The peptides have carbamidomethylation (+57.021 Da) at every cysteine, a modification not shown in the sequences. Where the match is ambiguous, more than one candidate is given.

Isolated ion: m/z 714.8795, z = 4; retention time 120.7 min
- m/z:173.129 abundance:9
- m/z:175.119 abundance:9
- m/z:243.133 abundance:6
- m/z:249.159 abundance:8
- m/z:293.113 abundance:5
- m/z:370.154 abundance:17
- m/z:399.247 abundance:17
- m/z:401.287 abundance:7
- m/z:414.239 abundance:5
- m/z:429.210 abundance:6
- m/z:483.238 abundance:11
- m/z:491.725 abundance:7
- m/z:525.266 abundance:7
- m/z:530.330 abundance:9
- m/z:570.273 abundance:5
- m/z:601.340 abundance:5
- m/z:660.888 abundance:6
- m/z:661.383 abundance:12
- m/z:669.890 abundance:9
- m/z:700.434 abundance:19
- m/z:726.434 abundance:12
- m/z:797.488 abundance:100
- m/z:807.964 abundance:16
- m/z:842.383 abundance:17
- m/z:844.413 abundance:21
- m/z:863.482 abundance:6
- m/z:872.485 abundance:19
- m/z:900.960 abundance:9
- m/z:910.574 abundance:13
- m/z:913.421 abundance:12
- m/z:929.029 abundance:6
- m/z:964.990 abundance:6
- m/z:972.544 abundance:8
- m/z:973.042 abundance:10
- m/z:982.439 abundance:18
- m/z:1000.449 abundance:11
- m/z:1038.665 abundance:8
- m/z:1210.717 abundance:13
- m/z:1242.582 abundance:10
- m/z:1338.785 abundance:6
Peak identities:
m/z 175.119: y1
m/z 243.133: LE internal
m/z 293.113: EY internal
m/z 370.154: b3
m/z 399.247: y7^2
m/z 401.287: y3
m/z 429.210: QGDK internal
m/z 483.238: b4
m/z 491.725: b11-18^2
m/z 530.330: y4
m/z 570.273: b5
m/z 660.888: y12-18^2
m/z 661.383: y12-17^2
m/z 669.890: y12^2
m/z 700.434: y6
m/z 726.434: y13^2
m/z 797.488: y7
m/z 807.964: y14^2
m/z 842.383: b9
m/z 863.482: y15-18^2
m/z 872.485: y15^2
m/z 910.574: y8
m/z 913.421: b10
m/z 929.029: y16^2
m/z 972.544: y17^2
m/z 973.042: y17^2 isotope
m/z 982.439: b11-18
m/z 1000.449: b11
m/z 1038.665: y9
m/z 1210.717: y11
m/z 1242.582: b13
m/z 1338.785: y12
Best hit: MTHISTGGGASLEYLQGDKLPGLEILR (0.99)
Chemical formula: C125H206N34O40S
Share of listed intensity explained: 86%
Backbone bonds with an ion: 18 of 26
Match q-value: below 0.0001
Source protein: Phosphoglycerate kinase (pgk, P62410)
Protein positions: 371-397
Species: Bdellovibrio bacteriovorus
Order taken from the database: M1-H3, T6-G9, G17-D18, G22-L23

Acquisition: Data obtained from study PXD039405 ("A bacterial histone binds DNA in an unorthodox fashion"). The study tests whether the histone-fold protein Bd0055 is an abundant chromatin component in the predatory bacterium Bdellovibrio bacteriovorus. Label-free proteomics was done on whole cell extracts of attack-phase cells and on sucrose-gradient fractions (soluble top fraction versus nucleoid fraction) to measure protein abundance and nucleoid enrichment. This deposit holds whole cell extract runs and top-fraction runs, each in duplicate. The protease used was trypsin. Acquired with HCD fragmentation.